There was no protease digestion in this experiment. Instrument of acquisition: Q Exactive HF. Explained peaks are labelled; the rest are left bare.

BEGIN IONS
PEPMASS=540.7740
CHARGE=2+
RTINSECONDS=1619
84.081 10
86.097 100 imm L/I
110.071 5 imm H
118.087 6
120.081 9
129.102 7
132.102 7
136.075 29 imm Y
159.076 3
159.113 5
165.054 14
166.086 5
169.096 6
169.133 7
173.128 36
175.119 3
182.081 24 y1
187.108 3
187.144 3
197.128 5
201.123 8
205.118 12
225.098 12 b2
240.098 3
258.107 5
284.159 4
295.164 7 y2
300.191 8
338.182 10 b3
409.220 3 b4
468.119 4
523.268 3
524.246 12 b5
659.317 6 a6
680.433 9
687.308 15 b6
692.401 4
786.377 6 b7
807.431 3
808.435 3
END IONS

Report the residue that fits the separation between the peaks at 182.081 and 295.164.
Gap: 113.083 | Match: leucine or isoleucine (L/I) | Residue mass: 113.084

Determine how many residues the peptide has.
Residue count: 9.

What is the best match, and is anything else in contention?
SHLADYVLY
Match probability: 99%

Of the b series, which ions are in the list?
b2, b3, b4, b5, b6 and b7.